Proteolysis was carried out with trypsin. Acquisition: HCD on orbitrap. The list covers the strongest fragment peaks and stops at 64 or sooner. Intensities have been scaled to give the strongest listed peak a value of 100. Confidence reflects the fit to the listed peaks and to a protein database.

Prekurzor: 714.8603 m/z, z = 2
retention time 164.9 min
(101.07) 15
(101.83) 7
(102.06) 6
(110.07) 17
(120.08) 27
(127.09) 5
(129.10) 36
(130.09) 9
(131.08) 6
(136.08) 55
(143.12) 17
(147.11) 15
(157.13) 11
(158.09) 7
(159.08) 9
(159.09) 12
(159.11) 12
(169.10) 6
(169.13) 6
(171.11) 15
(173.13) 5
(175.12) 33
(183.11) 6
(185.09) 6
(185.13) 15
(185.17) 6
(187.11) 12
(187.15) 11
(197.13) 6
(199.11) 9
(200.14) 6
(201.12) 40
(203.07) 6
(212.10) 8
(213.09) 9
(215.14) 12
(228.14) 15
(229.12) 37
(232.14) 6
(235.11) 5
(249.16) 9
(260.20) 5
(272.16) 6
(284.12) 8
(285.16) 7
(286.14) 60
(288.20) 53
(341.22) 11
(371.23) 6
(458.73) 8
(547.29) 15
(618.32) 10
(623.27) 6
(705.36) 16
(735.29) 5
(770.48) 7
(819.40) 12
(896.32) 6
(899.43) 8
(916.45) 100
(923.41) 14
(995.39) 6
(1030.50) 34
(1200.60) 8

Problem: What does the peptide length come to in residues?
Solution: The peptide is 14 residues long.

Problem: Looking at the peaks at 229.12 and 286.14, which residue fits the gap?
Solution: The residue matching the gap of 57.02 is glycine (G), residue mass 57.02.

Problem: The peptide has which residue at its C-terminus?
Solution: Residue: arginine (R).

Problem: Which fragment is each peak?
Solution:
m/z 175.12: y1
m/z 288.20: y2
m/z 547.29: y5
m/z 618.32: y6
m/z 705.36: y7
m/z 819.40: y8
m/z 916.45: y9
m/z 458.73: y9++
m/z 1030.50: y10
m/z 1200.60: y12
m/z 229.12: b2
m/z 286.14: b3
m/z 158.09: y1-NH3
m/z 899.43: y9-NH3
m/z 201.12: a2
m/z 131.08: internal-SA-CO
m/z 143.12: internal-LG-CO
m/z 159.08: internal-SA
m/z 171.11: internal-LG
m/z 200.14: internal-LN-CO
m/z 203.07: internal-SD
m/z 212.10: internal-NP
m/z 228.14: internal-LN
m/z 285.16: internal-GLN

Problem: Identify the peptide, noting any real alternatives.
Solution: DLGLNPNSAGSDIR
ID confidence: confident

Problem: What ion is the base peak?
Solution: That peak, m/z 916.45, is y9: the last 9 residues (PNSAGSDIR), charge 1+.

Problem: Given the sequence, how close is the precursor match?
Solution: Referenced to the computed m/z of 714.8575, the error is +3.9 ppm.

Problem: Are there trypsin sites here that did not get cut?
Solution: Missed cleavages: none.

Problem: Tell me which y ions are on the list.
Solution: y1, y2, y5, y6, y7, y8, y9, y10 and y12.